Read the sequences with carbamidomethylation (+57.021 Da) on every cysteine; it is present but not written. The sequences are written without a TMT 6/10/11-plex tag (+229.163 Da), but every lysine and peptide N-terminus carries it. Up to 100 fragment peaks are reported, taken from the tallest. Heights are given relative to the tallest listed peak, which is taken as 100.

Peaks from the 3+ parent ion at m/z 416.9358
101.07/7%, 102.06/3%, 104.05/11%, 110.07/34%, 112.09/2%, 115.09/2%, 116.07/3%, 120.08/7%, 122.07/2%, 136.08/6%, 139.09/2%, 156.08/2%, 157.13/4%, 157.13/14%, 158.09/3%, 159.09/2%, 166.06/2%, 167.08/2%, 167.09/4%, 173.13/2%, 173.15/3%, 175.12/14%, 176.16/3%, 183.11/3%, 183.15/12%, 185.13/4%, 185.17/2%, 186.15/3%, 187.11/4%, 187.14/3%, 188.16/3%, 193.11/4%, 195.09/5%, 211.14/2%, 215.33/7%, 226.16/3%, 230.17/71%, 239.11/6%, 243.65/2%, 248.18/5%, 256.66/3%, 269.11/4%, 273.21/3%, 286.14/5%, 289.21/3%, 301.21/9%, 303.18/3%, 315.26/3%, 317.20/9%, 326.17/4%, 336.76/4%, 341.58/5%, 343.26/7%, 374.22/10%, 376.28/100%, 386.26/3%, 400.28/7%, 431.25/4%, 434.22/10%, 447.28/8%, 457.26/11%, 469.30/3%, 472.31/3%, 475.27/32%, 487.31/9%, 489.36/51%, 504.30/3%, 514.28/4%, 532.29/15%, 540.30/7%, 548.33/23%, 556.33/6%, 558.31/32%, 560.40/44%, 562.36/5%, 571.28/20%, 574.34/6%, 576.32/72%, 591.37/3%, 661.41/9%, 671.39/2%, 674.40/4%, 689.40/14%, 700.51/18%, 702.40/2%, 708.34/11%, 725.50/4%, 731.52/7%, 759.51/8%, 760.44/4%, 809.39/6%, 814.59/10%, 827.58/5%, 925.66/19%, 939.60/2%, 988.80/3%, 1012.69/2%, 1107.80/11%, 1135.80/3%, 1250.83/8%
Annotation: IA-28 internal at 157.13; IA internal at 185.13; intact tag at 230.17; a1 at 289.21; b1 at 317.20; b2 at 374.22; y1 at 376.28; a3 at 447.28; b3-18 at 457.26; b3 at 475.27; y2 at 489.36; a4 at 548.33; b4-18 at 558.31; y3 at 560.40; b4 at 576.32; a5 at 661.41; b5-18 at 671.39; b5 at 689.40; b6 at 760.44
Candidates, best first:
1. SGTTIALK, secure
Modifications: only the fixed ones
Calculated monoisotopic mass: 1247.7855 Da
Intensity explained: 52%
Bond coverage: 7 of 7
Observed mass: 1247.786 Da
Stretches of unproven order: none

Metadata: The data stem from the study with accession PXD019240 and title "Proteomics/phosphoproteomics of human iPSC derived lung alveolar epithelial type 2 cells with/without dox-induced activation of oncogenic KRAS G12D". Species: Homo sapiens. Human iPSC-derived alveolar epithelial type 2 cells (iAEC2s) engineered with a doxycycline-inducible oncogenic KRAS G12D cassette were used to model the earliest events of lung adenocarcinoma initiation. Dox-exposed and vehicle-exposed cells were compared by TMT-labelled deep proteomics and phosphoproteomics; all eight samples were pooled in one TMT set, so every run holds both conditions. Sample conditions: strain: iPSC line with NKX2-1 GFP and SFTPC tdTomato reporters; material: iPSC-derived alveolar epithelial type 2 cells; genotype: doxycycline-inducible KRAS G12D in AAVS1; extract: whole proteome; tmt mix: doxycycline vs vehicle. The protease here was trypsin. MS/MS acquired on Q Exactive HF-X. The software merged each recognised isotope cluster into one peak at charge 1.